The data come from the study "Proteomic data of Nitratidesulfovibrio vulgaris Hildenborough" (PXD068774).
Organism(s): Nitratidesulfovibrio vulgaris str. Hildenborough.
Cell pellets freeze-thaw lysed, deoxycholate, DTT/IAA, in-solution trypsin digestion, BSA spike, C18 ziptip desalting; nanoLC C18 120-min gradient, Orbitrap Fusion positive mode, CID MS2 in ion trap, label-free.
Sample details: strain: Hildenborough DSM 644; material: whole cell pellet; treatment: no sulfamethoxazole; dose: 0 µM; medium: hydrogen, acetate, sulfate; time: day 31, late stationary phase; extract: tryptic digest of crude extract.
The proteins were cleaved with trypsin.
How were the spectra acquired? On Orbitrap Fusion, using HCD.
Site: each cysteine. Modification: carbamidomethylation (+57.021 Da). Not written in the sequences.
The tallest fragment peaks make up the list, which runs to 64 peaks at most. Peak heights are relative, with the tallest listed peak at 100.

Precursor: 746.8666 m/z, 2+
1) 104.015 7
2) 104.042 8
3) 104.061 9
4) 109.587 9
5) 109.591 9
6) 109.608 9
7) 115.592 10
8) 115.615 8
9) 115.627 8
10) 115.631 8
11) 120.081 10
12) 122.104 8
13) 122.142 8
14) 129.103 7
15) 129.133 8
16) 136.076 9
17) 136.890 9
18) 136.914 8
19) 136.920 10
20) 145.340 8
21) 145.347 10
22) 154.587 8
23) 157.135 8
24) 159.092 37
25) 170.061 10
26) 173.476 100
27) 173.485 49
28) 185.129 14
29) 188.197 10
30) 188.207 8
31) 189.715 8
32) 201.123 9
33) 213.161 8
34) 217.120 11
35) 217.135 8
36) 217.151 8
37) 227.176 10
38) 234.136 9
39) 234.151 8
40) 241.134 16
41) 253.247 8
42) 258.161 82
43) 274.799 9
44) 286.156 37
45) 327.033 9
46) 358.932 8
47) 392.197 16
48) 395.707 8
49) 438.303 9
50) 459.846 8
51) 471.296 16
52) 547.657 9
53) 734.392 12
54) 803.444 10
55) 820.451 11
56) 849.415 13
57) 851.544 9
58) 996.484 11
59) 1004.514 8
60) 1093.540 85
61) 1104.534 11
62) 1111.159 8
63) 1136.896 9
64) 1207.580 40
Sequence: WVNPFDTLQGMGK
Estimated probability: 0.99
Elemental formula: C68H101N17O19S
Precursor mass error: +0.4 ppm
Bond coverage: 6 of 12
Protein match: Sulfotransferase family protein (DVUA0074, Q72WL5)
Species: Nitratidesulfovibrio vulgaris
Fragment assignments:
ion	m/z
F immonium	120.081
y1-H2O	129.103
W immonium	159.092
a2	258.161
b2	286.156
y4	392.197
y7	734.392
y8	849.415
y9	996.484
y10	1093.540
y11	1207.580